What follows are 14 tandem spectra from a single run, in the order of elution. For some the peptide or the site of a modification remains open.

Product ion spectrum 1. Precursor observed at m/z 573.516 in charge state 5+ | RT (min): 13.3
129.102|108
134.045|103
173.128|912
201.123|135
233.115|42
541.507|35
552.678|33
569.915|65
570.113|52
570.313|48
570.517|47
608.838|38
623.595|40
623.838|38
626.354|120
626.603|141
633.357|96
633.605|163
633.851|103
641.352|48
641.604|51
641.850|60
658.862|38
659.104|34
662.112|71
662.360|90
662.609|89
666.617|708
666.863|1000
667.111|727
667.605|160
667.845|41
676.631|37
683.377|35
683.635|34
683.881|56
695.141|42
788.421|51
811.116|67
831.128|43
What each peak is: {"y_1 +D": 134.045, "y_2 +V": 233.115, "y_19+++": 788.421, "b_2 +SI": 201.123, "a_2": 173.128, "precursor-H2O^5": 569.915, "precursor-NH3^5": 570.113, "precursor-NH3^5 isotope": 570.313, "precursor-NH3^5 2nd isotope": 570.517}
Candidate: SITAKAKKKEKEKEKKEEEKMEVD
Confidence: uncertain

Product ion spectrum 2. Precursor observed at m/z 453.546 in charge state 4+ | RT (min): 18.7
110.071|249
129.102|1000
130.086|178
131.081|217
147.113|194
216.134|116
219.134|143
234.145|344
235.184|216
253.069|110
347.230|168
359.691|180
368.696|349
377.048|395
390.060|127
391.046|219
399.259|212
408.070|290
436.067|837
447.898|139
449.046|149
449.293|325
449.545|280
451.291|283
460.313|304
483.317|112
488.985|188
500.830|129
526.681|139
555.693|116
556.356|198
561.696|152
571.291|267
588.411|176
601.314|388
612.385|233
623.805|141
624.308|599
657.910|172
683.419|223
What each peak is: {"y_1 +K": 147.113, "y_2 +S": 234.145, "y_3 +I": 347.230, "y_4 +I": 460.313, "y_5 +K": 588.411, "y_9++": 500.830, "y_12++ +GEK": 657.910, "b_6": 683.419, "b_11++": 612.385, "b_12+++ +K": 451.291, "b_13+++ +I": 488.985, "b_14+++ +I": 526.681, "b_15+++ +S": 555.693, "y_1-H2O": 129.102, "y_1-NH3": 130.086, "y_2-H2O": 216.134, "precursor-H2O++++": 449.046, "precursor-NH3++++": 449.293, "precursor-NH3++++ isotope": 449.545}
Candidate: RKVLGEKGKNIKIISK
Confidence: secure
Source protein: Pyruvate kinase PKM (PKM, P14618)
Order not shown by the fragments: R1-L4, G5-E6, G8-I11

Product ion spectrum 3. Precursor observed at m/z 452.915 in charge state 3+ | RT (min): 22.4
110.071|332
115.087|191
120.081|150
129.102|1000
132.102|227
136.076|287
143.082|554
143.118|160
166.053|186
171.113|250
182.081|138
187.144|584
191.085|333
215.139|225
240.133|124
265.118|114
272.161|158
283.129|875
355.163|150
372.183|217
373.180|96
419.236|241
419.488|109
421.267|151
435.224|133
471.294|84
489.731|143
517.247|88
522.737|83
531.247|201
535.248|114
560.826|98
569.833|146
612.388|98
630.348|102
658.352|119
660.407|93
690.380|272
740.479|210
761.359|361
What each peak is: {"y_6": 660.407, "y_10++": 569.833, "y_2-H2O": 171.113, "y_10-H2O++": 560.826, "a_2": 191.085, "immonium H": 110.071}
Candidate: SMELVHKQSKAV
Confidence: uncertain

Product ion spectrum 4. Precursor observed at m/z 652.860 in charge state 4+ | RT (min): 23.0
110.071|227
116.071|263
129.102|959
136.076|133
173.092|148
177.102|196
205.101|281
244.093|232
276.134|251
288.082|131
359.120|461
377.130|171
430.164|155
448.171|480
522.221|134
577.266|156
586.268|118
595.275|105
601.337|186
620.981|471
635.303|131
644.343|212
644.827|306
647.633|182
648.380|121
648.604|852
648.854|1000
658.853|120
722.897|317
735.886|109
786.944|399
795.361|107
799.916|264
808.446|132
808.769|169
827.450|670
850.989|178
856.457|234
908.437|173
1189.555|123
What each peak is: {"y_10++": 601.337, "y_11++ +D": 658.853, "y_12++ +K": 722.897, "y_13++ +K": 786.944, "y_14++ +K": 850.989, "y_21+++": 808.446, "y_22+++ +G": 827.450, "b_8": 795.361, "b_9 +I": 908.437, "precursor-NH3++++": 648.604, "immonium Y": 136.076, "precursor-NH3++++ isotope": 648.854}
Candidate: KGSSNSYAIKKKDELERVAKSNR
Confidence: probable
Source protein: Small ribosomal subunit protein uS7 (RPS5, P46782)
Order not shown by the fragments: S3-A8, E14-R23

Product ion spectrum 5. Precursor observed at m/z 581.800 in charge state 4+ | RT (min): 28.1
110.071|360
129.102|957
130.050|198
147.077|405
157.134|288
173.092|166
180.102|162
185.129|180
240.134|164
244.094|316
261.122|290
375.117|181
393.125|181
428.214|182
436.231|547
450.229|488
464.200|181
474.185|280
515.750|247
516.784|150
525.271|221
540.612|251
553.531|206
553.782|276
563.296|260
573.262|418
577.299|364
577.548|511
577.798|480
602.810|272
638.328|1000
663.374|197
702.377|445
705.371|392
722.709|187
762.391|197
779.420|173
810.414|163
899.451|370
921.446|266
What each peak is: {"y_8++": 516.784, "y_10++ +GD": 602.810, "y_11++ +A": 638.328, "y_12++ +K": 702.377, "y_14++ +SE": 810.414, "y_14+++": 540.612, "y_18+++": 722.709, "b_6": 705.371, "b_8 +SE": 921.446, "b_9++ +K": 525.271, "precursor-H2O++++": 577.299, "precursor-NH3++++": 577.548, "AGD internal": 244.094, "precursor-NH3++++ isotope": 577.798}
Candidate: GTKRFDSEKAGDREVQRTML
Confidence: probable
Source protein: 26S proteasome regulatory subunit 6A (PSMC3, P17980)
Order not shown by the fragments: G1-T2, K3-D6, S7-E8, G11-D12, R13-L20

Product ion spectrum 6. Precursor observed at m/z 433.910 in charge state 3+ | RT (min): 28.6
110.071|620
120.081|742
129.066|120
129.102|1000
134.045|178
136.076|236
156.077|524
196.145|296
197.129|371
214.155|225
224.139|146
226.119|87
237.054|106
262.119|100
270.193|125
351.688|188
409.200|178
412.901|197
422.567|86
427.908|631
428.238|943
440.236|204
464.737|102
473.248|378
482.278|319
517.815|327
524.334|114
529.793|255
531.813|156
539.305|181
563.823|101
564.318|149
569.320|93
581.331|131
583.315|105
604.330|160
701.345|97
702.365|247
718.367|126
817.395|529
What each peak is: {"y_1 +H": 156.077, "y_3 +RQ": 440.236, "y_4 +V": 539.305, "y_5 +Y": 702.365, "y_5++": 351.688, "y_6 +D": 817.395, "y_6++": 409.200, "y_7++ +K": 473.248, "y_8++ +L": 529.793, "y_7-NH3++": 464.737, "b_2-H2O": 224.139, "b_5-NH3": 581.331, "b_9-H2O++": 563.823, "b_9-NH3++": 564.318, "a_2": 214.155, "precursor-H2O+++": 427.908, "precursor-NH3+++": 428.238, "immonium H": 110.071, "immonium Y": 136.076}
Candidate: QILKDYVRQH
Confidence: secure
Source protein: ATP-citrate synthase (ACLY, P53396)
Order not shown by the fragments: Q1-I2, R8-Q9

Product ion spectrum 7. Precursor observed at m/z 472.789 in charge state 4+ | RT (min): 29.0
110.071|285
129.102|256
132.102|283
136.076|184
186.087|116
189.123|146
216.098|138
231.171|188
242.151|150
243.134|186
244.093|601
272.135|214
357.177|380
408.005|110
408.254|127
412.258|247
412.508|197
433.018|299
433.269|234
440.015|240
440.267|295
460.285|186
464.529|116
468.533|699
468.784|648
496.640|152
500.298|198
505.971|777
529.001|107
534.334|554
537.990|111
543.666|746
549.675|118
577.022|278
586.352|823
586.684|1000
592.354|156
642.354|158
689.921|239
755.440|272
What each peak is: {"y_1 +L": 132.102, "b_2 +RD": 272.135, "b_10+++": 408.254, "b_11++ +R": 689.921, "b_11+++": 460.285, "b_12+++ +H": 505.971, "b_13+++ +L": 543.666, "b_14+++ +Q": 586.352, "y_2-H2O": 242.151, "y_2-NH3": 243.134, "precursor-NH3++++": 468.533, "immonium H": 110.071, "precursor-NH3++++ isotope": 468.784, "b_14+++ isotope": 586.684}
Candidate: RDNKKTRIIPRHLQL
Confidence: probable
Order not shown by the fragments: R1-D2, N3-P10

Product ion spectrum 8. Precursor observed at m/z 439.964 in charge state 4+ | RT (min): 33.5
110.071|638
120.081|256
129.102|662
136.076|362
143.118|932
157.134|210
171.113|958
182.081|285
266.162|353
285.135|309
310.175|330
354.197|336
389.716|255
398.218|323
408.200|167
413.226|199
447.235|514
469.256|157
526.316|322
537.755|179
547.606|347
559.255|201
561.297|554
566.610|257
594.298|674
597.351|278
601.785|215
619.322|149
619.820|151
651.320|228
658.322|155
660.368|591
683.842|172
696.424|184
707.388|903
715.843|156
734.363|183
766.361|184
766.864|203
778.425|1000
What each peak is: {"y_8++": 537.755, "y_9++ +Q": 601.785, "y_10++ +V": 651.320, "y_11++ +E": 715.843, "y_12++ +T": 766.361, "y_10-CH4SO++": 619.322, "y_11-CH4SO++": 683.842, "y_12-CH4SO++": 734.363, "immonium H": 110.071, "y_10-CH4SO++ isotope": 619.820, "y_12++ isotope": 766.864}
Candidate: AGPTEVQWHCRARM(ox)V
Confidence: probable
Source protein: Bifunctional 3'-phosphoadenosine 5'-phosphosulfate synthase 1 (PAPSS1, O43252)
Order not shown by the fragments: A1-P3, W8-V15

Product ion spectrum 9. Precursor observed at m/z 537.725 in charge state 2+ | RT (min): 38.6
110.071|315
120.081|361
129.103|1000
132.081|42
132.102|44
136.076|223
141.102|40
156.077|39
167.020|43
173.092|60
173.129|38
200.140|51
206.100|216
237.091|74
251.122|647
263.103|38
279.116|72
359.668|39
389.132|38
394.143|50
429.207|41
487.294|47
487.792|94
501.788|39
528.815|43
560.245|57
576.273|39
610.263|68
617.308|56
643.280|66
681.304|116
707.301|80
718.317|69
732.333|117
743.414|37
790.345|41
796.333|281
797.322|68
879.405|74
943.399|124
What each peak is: {"y_2 +M(ox)A": 237.091, "y_5 +KNM": 610.263, "y_6 +A": 681.304, "y_7 +D": 796.333, "y_8 +F": 943.399, "b_2 +MF": 279.116, "b_3 +D": 394.143, "y_2-CH4SO": 173.092, "y_6-CH4SO": 617.308, "y_7-CH4SO": 732.333, "y_8-CH4SO": 879.405, "a_2": 251.122, "DAKN internal": 429.207, "immonium F": 120.081}
Candidate: MFDAKNMM(ox)A
Confidence: probable
Close rivals: MFDAKNM(ox)MA (outside chance)
Localization is not certain.
Order not shown by the fragments: K5-M7, M8-A9

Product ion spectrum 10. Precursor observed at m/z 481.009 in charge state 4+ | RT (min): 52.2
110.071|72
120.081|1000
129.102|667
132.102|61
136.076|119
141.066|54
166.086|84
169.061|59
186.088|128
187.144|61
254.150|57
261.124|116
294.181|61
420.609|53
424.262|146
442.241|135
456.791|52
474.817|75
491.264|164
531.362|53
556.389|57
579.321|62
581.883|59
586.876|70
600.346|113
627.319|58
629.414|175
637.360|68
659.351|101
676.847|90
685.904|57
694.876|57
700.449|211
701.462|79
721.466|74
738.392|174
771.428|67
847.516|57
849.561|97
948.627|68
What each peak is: {"y_1 +I": 132.102, "y_6": 771.428, "y_10++": 637.360, "y_11++ +D": 694.876, "y_12++ +S": 738.392, "y_14+++ +LF": 579.321, "b_2 +AN": 186.088, "b_2-NH3": 169.061, "immonium H": 110.071, "immonium F": 120.081}
Candidate: ANLFSDVQFKMSHKRI
Confidence: probable
Source protein: X-ray repair cross-complementing protein 6 (XRCC6, P12956)
Order not shown by the fragments: A1-N2, L3-F4, V7-K10, M11-R15

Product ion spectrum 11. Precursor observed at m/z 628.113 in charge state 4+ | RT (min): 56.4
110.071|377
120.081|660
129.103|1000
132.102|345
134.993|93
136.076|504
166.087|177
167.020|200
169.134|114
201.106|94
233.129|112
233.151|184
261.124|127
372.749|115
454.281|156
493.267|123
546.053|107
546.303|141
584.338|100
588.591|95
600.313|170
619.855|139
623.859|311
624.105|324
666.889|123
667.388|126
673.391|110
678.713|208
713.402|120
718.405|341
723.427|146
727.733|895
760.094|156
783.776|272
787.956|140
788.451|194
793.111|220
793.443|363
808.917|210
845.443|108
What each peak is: {"y_1 +L": 132.102, "y_2 +T": 233.151, "y_4 +PY": 493.267, "y_11++": 666.889, "y_12++ +L": 723.427, "y_13++ +E": 787.956, "b_19+++": 793.443, "precursor-NH3++++": 623.859, "immonium F": 120.081, "immonium Y": 136.076, "precursor-NH3++++ isotope": 624.105, "y_11++ isotope": 667.388, "y_13++ isotope": 788.451}
Candidate: KFRLNLYELKEGRQIKPYTL
Confidence: probable
Source protein: Proteasome subunit beta type-3 (PSMB3, P49720)
Order not shown by the fragments: K1-Y7, K10-K16, P17-Y18

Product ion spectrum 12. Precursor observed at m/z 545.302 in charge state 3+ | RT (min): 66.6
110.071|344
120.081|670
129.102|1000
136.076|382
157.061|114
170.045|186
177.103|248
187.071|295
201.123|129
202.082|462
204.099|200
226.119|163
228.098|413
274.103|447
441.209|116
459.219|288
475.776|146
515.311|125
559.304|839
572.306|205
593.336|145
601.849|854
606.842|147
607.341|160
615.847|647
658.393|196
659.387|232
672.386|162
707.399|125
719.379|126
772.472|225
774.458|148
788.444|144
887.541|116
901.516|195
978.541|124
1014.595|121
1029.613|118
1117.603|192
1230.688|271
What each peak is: {"y_2 +NA": 204.099, "b_2 +SN": 202.082, "b_4 +KE": 459.219, "b_5 +I": 572.306, "b_6 +F": 719.379, "b_9 +LRE": 1117.603, "b_9++": 559.304, "b_10 +L": 1230.688, "b_10++": 615.847, "b_11++ +I": 672.386, "y_2-NH3": 187.071, "y_3-NH3": 274.103, "b_4-H2O": 441.209, "b_10-H2O++": 606.842, "b_10-NH3++": 607.341, "b_12-NH3++": 707.399, "IS internal": 201.123, "immonium F": 120.081}
Candidate: SNKEIFLRELISNA
Confidence: secure
Order not shown by the fragments: S1-N2, K3-E4, L7-E9, N13-A14

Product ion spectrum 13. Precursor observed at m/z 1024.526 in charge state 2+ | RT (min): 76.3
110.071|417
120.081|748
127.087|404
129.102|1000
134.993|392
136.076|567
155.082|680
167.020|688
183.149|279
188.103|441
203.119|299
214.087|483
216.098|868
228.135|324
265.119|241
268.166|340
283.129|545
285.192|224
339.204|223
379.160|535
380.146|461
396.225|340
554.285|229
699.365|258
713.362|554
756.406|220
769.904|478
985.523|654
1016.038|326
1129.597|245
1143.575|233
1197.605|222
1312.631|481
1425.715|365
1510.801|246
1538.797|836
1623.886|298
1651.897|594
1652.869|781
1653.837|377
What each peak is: {"y_2 +TY": 283.129, "b_2 +GP": 155.082, "b_3 +L": 268.166, "b_4 +Q": 396.225, "b_9": 985.523, "b_11 +PD": 1197.605, "b_12 +D": 1312.631, "b_13 +L": 1425.715, "b_13++": 713.362, "b_14 +L": 1538.797, "b_14++": 769.904, "b_15 +I": 1651.897, "y_2-H2O": 265.119, "y_3-H2O": 379.160, "y_3-NH3": 380.146, "a_2": 127.087, "a_14": 1510.801, "a_15": 1623.886, "QS-CO internal": 188.103, "QS internal": 216.098, "IN internal": 228.135, "PLQ internal": 339.204, "PDDLL internal": 554.285, "immonium F": 120.081, "immonium Y": 136.076}
Candidate: GPLQSFQARPDDLLINTY
Confidence: secure
Source protein: Sulfotransferase 1A3 (SULT1A3, P0DMM9)
Order not shown by the fragments: G1-P2, S5-R9, P10-D11, T17-Y18

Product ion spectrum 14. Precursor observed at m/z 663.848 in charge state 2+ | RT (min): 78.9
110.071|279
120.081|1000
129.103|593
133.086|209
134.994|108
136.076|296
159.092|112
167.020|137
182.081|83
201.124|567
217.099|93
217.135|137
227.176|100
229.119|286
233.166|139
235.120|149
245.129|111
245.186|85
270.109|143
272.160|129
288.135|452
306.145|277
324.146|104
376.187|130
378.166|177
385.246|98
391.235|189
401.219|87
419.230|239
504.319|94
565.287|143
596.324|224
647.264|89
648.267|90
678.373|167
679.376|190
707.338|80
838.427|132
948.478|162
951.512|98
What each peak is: {"y_5": 596.324, "y_7 +NQ": 838.427, "y_8 +L": 951.512, "b_2 +DL": 229.119, "b_3 +F": 376.187, "a_2": 201.124, "immonium H": 110.071, "immonium F": 120.081}
Candidate: DLFLNQPHMVL
Confidence: probable
Source protein: Fatty acid synthase (FASN, P49327)
Order not shown by the fragments: D1-L2, N5-Q6, P7-L11
Likely interfering peptide: HWQILPGDPFD (2+), giving b_2 324.146, y_3 378.166, b_4 565.287, y_6 647.264, b_5 678.373

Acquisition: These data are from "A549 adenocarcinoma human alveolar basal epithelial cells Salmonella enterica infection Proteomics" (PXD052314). Species listed for the study: Escherichia coli and Homo sapiens. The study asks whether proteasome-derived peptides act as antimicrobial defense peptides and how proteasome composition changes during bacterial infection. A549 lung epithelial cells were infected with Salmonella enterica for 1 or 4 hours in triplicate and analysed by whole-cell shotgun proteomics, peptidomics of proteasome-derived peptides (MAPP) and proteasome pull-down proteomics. A549 cells infected with Salmonella enterica; MAPP proteasome-peptide isolation, proteasome pull-down and whole-cell extract; trypsin digestion for shotgun; label-free LC-MS/MS on Orbitrap Exploris 480. Experimental condition: strain: A549; material: cells. Measurement was carried out with no protease digestion. The instrument was Orbitrap Exploris 480, and the fragmentation method was HCD.